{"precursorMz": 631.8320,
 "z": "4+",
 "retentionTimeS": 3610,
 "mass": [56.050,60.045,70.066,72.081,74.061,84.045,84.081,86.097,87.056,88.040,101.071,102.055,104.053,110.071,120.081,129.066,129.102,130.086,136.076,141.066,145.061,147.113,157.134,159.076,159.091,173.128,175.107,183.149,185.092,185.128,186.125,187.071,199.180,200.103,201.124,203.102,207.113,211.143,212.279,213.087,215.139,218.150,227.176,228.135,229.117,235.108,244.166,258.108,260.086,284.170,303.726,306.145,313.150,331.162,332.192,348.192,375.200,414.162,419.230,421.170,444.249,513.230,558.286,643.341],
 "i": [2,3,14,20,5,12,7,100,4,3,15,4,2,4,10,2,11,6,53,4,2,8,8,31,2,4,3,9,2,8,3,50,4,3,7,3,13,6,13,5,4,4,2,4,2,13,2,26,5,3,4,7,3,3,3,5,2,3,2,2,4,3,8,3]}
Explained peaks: 147.113 y1; 74.061 y1 2+; 284.170 y2; 207.113 y3 2+; 203.102 b2; 331.162 b3; 444.249 b4; 643.341 b6; 129.102 y1-H2O; 130.086 y1-NH3; 185.092 b2-H2O; 313.150 b3-H2O; 175.107 a2; 260.086 int SGD; 60.045 imm S; 72.081 imm V; 84.045 imm E-H2O; 84.081 imm K-NH3; 86.097 imm L/I; 88.040 imm D; 101.071 imm Q; 102.055 imm E; 110.071 imm H; 136.076 imm Y
Proposed peptide: TTQIAQYLSGDATVLALDIHEHK
Match confidence: fairly high, 90%
Could also be: none found
Modifications: none
Calculated monoisotopic mass: 2523.2969 Da
Precursor error: +0.8 ppm
Neutral mass: 2523.299 Da

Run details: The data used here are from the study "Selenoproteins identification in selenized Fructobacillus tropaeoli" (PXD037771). The origin of the sample is Fructobacillus tropaeoli. Sample details: strain: CRL 2034; material: cell-free extract; medium: MRSf; time: 24 h growth; extract: size-exclusion chromatography selenium peak fraction, trypsin digest. The sample was digested using trypsin. Note that the data were acquired on Q Exactive HF with HCD fragmentation.